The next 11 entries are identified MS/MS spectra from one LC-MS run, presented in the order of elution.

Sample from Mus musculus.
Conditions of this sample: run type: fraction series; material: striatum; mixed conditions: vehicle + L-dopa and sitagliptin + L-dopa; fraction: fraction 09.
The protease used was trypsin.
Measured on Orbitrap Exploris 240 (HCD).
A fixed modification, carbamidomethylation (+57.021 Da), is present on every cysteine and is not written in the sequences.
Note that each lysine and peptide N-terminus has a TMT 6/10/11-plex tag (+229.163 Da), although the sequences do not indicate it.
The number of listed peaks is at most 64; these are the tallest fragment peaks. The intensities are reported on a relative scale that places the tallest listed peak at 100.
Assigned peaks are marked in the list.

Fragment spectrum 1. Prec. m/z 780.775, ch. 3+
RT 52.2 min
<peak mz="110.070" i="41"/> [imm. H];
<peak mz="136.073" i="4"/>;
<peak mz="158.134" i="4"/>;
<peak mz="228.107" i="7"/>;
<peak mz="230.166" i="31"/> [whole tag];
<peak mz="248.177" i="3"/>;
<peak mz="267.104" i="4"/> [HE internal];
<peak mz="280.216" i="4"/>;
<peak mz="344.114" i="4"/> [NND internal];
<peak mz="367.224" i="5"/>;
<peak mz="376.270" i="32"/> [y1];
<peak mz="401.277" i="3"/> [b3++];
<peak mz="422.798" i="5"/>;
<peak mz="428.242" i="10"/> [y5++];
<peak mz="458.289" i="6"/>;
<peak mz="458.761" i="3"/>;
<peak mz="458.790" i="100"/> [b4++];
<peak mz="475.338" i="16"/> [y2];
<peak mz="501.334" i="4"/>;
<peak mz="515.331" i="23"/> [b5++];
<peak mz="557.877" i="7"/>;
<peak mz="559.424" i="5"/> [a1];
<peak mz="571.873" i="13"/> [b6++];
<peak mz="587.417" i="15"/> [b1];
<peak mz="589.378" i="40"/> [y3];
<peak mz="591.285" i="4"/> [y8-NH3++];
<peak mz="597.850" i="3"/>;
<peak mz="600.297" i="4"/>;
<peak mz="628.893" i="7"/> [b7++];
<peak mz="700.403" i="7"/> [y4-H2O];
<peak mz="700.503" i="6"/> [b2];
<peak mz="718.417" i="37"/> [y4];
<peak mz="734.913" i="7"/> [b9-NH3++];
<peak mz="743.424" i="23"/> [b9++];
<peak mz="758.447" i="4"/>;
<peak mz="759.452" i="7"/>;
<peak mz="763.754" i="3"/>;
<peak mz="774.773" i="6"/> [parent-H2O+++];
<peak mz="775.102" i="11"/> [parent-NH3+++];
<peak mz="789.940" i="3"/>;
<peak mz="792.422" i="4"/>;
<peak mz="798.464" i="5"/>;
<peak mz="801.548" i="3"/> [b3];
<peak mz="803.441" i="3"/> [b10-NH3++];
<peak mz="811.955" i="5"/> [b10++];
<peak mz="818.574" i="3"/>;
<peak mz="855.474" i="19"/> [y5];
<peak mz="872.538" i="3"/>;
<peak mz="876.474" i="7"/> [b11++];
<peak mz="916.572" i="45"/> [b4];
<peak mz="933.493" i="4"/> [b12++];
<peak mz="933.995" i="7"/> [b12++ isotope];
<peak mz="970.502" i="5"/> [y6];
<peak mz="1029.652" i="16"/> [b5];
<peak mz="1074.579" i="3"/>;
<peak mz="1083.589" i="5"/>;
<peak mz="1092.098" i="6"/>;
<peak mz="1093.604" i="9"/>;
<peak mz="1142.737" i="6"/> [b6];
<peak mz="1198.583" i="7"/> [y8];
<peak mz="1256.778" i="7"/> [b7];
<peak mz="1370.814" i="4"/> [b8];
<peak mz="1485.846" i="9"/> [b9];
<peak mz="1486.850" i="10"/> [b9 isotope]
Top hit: KLTDIINNDHENVK
Probability: 0.99

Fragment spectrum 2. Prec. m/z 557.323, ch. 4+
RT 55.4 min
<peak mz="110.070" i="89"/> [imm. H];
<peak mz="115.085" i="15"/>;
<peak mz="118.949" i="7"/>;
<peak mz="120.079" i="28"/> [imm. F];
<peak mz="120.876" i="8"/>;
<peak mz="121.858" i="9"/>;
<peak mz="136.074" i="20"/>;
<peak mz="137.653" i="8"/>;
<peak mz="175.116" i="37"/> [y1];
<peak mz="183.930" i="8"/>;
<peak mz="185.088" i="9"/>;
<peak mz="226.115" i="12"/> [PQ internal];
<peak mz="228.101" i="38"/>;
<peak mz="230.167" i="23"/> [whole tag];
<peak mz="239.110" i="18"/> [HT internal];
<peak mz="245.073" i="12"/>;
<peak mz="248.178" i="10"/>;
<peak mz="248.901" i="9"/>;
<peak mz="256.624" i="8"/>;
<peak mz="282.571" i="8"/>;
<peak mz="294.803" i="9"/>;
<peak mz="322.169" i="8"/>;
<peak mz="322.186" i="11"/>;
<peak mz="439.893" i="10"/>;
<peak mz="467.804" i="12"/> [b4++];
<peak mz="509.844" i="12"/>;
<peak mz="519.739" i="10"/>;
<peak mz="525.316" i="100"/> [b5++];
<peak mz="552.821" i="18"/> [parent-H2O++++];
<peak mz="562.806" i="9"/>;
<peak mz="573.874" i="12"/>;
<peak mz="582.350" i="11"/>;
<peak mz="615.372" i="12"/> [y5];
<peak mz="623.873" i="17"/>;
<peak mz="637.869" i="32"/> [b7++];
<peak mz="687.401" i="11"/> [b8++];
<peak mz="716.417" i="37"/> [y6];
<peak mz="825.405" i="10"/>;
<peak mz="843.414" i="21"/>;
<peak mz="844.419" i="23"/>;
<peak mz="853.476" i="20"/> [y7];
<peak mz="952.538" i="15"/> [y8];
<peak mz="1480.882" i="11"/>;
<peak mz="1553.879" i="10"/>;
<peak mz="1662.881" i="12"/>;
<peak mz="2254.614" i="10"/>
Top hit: KFLSDPQVHTVLVER
Probability: 0.99

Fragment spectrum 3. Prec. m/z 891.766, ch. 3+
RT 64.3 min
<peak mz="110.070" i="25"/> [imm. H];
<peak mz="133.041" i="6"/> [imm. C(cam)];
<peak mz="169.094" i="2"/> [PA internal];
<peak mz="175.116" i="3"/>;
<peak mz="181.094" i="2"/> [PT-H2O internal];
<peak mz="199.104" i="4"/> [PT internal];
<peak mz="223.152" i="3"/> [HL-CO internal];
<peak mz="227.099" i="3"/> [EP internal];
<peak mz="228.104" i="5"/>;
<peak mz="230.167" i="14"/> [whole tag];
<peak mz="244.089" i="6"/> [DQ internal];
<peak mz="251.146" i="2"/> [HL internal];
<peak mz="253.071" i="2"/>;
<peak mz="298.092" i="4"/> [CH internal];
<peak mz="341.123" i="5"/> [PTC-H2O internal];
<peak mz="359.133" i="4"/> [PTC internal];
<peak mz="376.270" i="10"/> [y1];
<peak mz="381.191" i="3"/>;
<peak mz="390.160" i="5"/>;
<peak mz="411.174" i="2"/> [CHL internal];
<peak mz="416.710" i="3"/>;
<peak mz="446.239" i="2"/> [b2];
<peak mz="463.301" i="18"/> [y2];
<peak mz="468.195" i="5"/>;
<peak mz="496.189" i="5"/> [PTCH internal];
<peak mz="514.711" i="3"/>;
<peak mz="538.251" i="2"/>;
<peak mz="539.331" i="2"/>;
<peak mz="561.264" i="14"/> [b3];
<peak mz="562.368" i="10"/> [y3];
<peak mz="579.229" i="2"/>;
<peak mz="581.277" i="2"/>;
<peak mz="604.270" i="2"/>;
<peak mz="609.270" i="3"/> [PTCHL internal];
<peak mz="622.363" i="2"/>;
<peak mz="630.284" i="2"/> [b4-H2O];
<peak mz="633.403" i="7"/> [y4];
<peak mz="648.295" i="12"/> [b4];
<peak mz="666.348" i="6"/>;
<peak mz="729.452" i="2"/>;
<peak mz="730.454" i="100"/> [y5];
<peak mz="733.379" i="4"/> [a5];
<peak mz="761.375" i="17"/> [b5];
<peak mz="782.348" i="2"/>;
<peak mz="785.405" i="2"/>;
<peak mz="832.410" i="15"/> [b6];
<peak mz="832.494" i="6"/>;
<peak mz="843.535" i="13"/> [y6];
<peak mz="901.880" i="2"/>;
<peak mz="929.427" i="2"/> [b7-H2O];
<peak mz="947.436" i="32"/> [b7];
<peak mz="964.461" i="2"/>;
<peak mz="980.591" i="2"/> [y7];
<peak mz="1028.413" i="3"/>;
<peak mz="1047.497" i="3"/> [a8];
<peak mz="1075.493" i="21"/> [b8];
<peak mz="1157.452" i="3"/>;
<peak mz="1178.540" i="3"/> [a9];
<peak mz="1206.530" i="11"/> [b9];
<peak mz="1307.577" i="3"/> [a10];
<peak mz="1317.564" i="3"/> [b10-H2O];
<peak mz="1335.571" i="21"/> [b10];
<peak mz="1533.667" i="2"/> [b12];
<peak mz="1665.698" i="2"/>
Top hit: SEDSLADQMEPTCHLPAVSK
Probability: 0.99

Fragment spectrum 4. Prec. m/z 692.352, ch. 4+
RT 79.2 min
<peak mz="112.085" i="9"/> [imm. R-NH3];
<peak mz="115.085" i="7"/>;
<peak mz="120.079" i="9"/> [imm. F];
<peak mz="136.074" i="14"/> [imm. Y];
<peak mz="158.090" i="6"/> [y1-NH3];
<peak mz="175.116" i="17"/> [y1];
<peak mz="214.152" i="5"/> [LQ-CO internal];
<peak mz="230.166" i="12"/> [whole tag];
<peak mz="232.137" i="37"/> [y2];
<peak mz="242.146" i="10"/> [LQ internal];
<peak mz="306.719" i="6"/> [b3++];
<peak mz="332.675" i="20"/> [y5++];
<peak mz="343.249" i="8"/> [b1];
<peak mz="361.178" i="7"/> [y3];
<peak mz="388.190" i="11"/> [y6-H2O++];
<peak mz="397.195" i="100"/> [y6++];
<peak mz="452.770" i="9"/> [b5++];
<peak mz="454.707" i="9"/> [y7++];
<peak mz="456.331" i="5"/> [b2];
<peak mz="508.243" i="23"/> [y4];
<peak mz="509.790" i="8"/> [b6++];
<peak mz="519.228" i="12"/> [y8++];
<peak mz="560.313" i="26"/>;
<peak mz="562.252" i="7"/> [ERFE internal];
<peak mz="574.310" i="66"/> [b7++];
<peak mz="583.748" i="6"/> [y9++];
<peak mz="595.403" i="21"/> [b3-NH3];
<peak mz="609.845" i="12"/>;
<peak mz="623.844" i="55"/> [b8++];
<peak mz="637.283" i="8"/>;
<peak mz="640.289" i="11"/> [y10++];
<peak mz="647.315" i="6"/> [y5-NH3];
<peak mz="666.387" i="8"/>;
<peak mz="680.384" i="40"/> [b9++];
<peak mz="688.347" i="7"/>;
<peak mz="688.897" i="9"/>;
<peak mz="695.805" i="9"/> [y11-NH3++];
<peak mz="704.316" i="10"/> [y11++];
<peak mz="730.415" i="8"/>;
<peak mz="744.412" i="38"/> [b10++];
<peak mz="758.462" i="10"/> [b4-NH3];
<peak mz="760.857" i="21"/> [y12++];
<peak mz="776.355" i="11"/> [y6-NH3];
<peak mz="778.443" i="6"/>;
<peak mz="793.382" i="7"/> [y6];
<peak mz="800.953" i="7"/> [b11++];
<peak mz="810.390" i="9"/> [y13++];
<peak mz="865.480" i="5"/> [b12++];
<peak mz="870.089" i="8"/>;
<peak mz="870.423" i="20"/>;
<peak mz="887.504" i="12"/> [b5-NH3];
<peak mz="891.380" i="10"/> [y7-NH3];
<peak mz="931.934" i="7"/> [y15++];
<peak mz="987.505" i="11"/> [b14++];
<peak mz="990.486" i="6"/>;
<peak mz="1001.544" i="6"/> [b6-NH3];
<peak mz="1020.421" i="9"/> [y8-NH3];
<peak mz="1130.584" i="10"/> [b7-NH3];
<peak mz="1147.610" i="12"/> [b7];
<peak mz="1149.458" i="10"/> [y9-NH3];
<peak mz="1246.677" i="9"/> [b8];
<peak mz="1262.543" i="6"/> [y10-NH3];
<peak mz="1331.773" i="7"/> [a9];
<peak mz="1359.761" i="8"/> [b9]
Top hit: ILRYENEVLQLEEDERFEGR
Probability: 0.99

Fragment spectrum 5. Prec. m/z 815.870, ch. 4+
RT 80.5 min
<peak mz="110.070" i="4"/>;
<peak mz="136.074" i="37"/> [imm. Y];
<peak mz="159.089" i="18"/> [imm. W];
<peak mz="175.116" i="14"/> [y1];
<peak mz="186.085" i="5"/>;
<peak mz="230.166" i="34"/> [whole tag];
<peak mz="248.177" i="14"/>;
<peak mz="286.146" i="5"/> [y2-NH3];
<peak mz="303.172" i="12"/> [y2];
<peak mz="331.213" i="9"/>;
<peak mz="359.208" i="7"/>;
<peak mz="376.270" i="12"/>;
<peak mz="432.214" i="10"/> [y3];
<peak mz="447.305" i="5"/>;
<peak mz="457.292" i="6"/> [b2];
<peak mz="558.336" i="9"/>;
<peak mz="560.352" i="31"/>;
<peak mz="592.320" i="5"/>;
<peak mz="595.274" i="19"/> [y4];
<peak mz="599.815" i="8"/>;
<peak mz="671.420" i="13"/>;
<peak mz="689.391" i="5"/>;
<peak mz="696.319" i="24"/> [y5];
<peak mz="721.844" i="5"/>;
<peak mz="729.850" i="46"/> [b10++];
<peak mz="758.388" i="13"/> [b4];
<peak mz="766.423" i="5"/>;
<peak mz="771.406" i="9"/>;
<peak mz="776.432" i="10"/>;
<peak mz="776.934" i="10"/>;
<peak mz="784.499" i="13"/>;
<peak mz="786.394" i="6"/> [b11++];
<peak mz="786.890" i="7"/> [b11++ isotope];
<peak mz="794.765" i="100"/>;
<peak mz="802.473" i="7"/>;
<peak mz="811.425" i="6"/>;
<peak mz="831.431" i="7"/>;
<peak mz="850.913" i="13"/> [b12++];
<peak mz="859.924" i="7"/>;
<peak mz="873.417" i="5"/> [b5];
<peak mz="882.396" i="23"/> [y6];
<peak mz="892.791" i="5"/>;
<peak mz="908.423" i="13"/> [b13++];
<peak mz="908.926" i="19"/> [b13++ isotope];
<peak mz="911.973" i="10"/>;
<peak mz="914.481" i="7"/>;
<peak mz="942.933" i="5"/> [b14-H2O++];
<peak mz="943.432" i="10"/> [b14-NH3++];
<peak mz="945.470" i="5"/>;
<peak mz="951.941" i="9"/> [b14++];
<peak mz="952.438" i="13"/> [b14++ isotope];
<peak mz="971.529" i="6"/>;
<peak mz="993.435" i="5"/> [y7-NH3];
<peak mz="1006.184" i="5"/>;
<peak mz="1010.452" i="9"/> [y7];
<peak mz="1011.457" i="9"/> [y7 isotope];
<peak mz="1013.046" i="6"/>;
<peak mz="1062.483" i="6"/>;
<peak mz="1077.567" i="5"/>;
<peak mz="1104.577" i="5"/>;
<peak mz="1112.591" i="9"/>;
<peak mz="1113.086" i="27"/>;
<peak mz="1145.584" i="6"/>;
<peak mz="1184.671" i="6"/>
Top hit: LNWDDRTVNDLEDSYGQQWTYEQR
Probability: 0.99

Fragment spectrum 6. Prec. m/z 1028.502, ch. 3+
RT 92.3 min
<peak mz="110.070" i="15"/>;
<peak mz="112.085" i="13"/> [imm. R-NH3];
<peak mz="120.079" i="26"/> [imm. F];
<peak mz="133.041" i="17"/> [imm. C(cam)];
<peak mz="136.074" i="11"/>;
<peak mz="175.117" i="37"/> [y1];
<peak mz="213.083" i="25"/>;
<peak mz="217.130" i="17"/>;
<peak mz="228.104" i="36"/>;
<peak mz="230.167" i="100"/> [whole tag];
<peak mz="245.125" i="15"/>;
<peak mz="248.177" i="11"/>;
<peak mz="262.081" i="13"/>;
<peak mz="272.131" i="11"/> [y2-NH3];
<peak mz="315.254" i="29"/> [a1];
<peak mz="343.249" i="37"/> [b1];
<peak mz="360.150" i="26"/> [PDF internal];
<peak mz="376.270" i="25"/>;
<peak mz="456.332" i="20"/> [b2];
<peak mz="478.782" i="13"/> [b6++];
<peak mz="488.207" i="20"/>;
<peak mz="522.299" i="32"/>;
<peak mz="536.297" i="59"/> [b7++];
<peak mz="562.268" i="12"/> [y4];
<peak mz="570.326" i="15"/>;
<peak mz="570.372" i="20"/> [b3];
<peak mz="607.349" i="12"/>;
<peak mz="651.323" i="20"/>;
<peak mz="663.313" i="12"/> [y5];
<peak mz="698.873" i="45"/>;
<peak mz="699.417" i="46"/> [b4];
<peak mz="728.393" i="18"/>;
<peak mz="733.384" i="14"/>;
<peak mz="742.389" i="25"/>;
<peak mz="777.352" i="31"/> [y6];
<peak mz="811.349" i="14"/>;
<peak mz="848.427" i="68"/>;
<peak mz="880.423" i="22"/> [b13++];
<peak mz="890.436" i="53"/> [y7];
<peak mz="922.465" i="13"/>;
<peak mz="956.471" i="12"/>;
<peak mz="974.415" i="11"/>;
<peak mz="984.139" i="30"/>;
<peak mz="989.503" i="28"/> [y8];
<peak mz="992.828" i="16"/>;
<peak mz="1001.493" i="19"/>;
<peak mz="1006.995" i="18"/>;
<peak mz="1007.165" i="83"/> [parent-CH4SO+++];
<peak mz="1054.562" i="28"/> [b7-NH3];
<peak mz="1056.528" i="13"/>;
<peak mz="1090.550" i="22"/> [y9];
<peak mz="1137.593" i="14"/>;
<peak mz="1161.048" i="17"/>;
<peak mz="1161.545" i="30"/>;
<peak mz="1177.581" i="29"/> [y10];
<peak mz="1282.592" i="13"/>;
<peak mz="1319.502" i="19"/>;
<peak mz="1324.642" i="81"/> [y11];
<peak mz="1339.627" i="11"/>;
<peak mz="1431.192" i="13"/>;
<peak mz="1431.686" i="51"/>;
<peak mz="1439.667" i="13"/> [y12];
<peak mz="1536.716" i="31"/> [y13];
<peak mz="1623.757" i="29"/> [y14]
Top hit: LLNETRDM(+15.99)LESPDFSTVLNTCLNR
Probability: 0.99

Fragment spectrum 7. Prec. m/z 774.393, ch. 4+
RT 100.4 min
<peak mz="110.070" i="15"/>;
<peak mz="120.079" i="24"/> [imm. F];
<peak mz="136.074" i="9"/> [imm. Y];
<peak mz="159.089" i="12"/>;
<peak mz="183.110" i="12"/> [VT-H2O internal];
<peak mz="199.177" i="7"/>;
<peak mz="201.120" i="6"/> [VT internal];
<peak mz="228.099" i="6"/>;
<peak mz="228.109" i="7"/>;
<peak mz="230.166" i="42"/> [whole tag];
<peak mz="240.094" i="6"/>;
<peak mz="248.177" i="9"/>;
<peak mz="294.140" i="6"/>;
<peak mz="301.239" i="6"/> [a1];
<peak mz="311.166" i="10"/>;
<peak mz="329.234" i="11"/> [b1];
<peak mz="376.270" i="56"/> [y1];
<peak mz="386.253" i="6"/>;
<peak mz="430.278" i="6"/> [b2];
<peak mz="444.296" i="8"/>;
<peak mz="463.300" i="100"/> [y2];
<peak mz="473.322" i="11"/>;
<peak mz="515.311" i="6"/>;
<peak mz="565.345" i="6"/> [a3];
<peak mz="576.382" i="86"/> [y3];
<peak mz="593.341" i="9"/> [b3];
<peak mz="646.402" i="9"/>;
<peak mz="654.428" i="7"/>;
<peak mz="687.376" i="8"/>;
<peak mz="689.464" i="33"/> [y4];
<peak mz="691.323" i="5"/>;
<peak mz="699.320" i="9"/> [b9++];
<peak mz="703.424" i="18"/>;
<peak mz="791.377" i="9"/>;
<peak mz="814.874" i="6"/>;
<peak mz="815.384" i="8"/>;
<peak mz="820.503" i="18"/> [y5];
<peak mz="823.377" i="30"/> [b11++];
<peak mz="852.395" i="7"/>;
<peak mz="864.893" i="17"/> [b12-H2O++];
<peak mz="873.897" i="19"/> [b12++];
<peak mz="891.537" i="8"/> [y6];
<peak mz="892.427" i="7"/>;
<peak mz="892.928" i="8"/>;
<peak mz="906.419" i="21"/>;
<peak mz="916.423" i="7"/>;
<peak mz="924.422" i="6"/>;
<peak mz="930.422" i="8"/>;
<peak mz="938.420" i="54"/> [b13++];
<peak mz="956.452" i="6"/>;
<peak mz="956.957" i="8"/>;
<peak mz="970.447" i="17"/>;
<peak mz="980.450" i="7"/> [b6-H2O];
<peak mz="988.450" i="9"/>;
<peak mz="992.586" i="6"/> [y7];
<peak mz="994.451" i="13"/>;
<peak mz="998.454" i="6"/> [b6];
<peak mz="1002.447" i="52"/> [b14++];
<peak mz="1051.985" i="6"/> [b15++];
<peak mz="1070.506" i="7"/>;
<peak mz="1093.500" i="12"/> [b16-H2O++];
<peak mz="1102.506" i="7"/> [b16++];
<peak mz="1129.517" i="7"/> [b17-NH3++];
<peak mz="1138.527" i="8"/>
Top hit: VTYM(+15.99)EEERNFTTEQVTAMLLSK
Probability: 0.99

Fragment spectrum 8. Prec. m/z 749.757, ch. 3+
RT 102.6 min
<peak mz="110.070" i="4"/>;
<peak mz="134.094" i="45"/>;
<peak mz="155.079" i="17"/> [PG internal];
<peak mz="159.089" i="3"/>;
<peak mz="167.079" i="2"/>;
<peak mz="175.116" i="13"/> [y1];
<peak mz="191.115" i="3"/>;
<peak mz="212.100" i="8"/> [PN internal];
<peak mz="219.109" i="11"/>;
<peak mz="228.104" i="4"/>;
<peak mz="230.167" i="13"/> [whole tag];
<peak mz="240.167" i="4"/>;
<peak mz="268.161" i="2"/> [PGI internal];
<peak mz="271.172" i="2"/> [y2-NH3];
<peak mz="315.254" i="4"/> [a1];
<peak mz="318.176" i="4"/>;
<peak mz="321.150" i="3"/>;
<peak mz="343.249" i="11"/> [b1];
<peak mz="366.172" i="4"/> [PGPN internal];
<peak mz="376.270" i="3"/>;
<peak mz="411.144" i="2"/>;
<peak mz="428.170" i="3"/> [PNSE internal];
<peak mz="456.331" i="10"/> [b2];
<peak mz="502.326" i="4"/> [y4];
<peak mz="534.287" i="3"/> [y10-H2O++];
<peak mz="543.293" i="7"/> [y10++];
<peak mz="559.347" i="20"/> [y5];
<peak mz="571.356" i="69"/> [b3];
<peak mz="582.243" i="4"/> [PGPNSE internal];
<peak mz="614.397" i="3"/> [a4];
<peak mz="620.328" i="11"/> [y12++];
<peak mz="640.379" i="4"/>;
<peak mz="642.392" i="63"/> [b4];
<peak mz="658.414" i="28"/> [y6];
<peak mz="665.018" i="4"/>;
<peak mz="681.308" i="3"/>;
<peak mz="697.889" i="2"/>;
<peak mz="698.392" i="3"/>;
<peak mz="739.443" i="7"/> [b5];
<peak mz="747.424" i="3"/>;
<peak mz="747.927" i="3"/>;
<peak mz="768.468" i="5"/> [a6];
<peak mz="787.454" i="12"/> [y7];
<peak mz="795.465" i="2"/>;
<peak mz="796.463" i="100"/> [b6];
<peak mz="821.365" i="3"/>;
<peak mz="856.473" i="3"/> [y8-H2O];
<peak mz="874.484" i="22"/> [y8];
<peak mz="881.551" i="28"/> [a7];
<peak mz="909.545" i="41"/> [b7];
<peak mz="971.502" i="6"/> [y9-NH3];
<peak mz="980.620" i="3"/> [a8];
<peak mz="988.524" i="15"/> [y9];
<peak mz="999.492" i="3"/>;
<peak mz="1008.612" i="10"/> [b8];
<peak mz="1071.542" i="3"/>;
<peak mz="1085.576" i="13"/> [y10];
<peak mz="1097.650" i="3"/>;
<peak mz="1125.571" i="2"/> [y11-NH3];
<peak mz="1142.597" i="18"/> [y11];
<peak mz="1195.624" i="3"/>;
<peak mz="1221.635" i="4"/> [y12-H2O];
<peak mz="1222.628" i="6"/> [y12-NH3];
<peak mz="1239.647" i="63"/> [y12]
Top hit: LLDAPGIVPGPNSEVGTILR
Probability: 0.99

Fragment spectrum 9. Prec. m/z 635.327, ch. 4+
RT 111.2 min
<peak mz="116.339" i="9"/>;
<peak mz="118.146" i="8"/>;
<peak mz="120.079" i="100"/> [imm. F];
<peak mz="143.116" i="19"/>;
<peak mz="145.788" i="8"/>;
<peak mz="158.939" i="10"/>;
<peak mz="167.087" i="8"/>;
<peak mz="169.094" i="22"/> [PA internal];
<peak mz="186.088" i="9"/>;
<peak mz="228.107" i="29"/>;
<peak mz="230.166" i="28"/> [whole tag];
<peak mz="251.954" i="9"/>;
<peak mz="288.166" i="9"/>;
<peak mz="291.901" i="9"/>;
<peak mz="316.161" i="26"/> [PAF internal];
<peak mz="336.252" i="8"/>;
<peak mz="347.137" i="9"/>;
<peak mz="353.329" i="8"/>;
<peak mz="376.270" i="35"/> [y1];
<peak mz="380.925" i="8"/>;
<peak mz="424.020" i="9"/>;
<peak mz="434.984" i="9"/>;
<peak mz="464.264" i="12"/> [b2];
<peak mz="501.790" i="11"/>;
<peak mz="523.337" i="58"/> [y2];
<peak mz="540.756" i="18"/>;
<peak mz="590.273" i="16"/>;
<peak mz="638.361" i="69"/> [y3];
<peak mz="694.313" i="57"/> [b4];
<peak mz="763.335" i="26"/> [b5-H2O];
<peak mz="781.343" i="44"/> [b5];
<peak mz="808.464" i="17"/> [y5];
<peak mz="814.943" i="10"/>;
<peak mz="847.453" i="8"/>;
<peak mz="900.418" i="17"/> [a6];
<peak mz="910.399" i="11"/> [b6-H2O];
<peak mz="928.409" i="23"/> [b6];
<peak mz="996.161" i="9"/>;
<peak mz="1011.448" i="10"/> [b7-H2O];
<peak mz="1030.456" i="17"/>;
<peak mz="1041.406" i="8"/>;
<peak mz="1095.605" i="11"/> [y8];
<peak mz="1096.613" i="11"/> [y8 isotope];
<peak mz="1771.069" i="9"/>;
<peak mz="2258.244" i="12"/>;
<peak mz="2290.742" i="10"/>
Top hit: YADDSFTPAFVSTVGIDFK
Probability: 0.99

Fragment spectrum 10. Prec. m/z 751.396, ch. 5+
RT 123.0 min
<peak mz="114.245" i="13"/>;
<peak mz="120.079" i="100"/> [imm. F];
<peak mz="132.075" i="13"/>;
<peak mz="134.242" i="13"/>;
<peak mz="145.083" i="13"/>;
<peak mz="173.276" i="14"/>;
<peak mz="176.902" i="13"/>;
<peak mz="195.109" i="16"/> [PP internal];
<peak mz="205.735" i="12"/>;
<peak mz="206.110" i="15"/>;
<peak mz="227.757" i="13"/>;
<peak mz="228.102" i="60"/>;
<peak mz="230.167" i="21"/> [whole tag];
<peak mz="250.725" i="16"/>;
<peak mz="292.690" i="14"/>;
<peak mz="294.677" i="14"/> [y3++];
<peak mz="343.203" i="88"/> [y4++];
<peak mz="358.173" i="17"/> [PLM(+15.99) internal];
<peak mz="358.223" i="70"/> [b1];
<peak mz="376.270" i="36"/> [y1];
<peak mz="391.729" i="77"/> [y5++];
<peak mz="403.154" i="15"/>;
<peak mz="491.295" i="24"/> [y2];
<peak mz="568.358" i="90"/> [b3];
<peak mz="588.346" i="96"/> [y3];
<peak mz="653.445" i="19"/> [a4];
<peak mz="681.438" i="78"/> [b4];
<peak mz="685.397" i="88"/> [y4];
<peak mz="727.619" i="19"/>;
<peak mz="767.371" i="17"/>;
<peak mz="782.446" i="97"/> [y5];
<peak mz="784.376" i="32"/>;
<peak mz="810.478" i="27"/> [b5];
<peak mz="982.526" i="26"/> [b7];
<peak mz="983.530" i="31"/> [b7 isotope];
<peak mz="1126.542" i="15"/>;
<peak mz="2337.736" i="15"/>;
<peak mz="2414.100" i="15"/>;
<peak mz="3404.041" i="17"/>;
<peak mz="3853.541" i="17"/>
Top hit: QPLLEDGFDTIPLM(+15.99)TPLDVNQLQFPPPDK
Probability: 0.90

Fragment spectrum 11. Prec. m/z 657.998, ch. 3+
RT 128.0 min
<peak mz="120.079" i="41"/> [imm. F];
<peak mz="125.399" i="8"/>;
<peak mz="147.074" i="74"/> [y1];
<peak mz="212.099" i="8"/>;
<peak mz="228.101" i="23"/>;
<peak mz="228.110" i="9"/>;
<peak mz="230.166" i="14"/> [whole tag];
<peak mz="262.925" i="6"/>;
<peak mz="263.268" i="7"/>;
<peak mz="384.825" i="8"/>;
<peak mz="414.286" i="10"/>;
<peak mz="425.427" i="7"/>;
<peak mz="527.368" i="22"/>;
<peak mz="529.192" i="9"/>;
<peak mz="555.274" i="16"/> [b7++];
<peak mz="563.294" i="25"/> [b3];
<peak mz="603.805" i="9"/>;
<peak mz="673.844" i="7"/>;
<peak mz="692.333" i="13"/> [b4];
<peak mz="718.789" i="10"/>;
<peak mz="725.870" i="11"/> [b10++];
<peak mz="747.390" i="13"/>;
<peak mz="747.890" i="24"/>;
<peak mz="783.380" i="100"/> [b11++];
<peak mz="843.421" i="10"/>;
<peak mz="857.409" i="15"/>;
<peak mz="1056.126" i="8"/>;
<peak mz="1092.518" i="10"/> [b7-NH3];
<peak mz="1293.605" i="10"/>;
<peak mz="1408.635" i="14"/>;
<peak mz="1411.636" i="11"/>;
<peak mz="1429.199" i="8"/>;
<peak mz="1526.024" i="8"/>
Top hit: FADEFNRLVEDFLQ
Probability: 0.90